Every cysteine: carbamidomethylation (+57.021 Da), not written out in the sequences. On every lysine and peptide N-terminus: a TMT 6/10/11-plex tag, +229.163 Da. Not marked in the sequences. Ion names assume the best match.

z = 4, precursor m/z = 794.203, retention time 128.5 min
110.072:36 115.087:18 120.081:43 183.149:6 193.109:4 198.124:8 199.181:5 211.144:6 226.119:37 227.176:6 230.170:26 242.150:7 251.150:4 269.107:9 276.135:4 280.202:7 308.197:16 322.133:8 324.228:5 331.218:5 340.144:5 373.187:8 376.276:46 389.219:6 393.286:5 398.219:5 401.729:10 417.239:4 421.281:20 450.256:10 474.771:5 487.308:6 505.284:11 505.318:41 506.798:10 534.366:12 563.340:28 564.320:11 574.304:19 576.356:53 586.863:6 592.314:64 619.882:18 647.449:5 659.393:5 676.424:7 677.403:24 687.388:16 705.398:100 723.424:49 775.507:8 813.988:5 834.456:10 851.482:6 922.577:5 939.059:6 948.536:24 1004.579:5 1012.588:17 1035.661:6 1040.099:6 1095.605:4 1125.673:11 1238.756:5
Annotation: H immonium (110.072) | F immonium (120.081) | int IP-CO (183.149) | int PQ-CO (198.124) | int II-CO (199.181) | int IP (211.144) | int PQ (226.119) | int II (227.176) | tag ion (230.170) | int LQ (242.150) | int LH (251.150) | int HM (269.107) | int QF (276.135) | int IPP (308.197) | int PII (324.228) | b1 (331.218) | int HMA (340.144) | int FPQ (373.187) | y1 (376.276) | int LQF (389.219) | int FLH (398.219) | y5-H2O++ (417.239) | int IPPI (421.281) | y6++ (474.771) | y2-H2O (487.308) | b3 (505.284) | y2 (505.318) | int PPIIL (534.366) | a4 (564.320) | b4-H2O (574.304) | y3 (576.356) | b4 (592.314) | int PPIILL (647.449) | a5 (677.403) | b5-H2O (687.388) | b5 (705.398) | y4 (723.424) | y5-NH3 (834.456) | y5 (851.482) | b15++ (939.059) | y6 (948.536) | b16++ (1004.579) | b8 (1012.588) | b17++ (1040.099) | y7 (1095.605) | b9 (1125.673) | b10 (1238.756)
Candidate sequences:
#1 TSSSIPPIILLQFLHMAFPQFAEK, probability 99%
Chemical formula: C145[13C]8H239N31[15N]2O37S
Theoretical neutral mass: 3172.7764 Da
Intensity explained: 84%
Backbone bonds with an ion: 16 of 23
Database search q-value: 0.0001
Residues the ladder does not order: P6-I8, L11-H15

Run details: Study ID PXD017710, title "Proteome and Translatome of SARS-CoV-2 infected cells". This one is from Homo sapiens. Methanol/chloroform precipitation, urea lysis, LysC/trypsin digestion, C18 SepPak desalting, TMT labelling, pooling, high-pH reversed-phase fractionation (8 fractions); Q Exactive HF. Conditions of this sample: run type: fraction series; material: cells; fraction: 8. The peptides come from proteins digested with trypsin. Mass spectrometer: Q Exactive HF. Fragmentation method: HCD.